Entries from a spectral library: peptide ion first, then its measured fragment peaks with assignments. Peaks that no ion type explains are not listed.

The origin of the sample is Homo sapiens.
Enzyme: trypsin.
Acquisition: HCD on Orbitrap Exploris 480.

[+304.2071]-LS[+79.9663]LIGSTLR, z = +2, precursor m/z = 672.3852
158.0925 3 y1-NH3+
175.1191 21 y1+
271.1766 4 y2-NH3+
288.2032 3 y2+
305.2146 7 tag ion
390.3038 6 a1+
418.2985 9 b1+
476.2830 3 y4+
487.3201 11 b2-H3PO4+
533.3041 11 y5+
600.4040 14 b3-H3PO4+
623.3964 100 parent-H3PO4++
646.3882 6 y6+
713.4879 7 b4-H3PO4+
759.4728 11 y7+
770.5118 5 b5-H3PO4+
811.4645 3 b4+
828.4929 10 y8-H3PO4+
857.5422 4 b6-H3PO4+
958.5906 5 b7-H3PO4+
Probability: 99%

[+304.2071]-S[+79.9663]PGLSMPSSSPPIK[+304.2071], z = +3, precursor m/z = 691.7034
155.0819 4 internal-PG
157.0973 20 internal-PS-CO
167.0819 11 internal-PS-H2O
183.1491 18 internal-PI-CO
185.0921 25 internal-PS
195.1131 7 internal-PP
211.1443 6 internal-PI
305.2142 14 tag ion
308.1978 4 internal-PPI
331.2319 43 y3++
379.7585 98 y4++
451.3201 93 y1+
472.2133 8 b1+
528.3102 13 b3-H3PO4+
564.4041 39 y2+
626.2848 28 b3+
641.3958 19 b4-H3PO4+
661.4563 100 y3+
728.4253 20 b5-H3PO4+
739.3707 18 b4+
758.5090 96 y4+
808.3925 39 b5-H2O+
845.5420 9 y5+
859.4658 28 b6-H3PO4+
939.4334 28 b6-H2O+
957.4487 8 b6+
Probability: 99%

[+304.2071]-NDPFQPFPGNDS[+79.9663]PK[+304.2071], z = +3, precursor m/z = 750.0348
120.0807 33 Imm-F
155.0816 9 internal-PG
217.1335 22 internal-PF-CO
226.1182 2 internal-QP
245.1283 6 internal-PF
269.1242 8 internal-PGN
274.6901 3 y2++
305.2142 9 tag ion
373.1865 6 internal-PFQ
384.1515 11 internal-PGND
419.2573 11 b1+
451.3195 26 y1+
452.2470 2 y6-H3PO4++
500.7728 37 y7-H3PO4++
534.2840 100 b2+
548.3724 62 y2+
549.7574 10 y7++
631.3369 30 b3+
715.3758 4 y3+
732.4222 14 y4-H3PO4+
760.3962 3 b4-H2O+
778.4057 32 b4+
878.4689 13 a5+
906.4637 45 b5+
1000.5388 25 y7-H3PO4+
1098.5184 4 y7+
1122.5862 3 a7+
1150.5831 5 b7+
1244.6606 4 y9-H3PO4+
Probability: 99%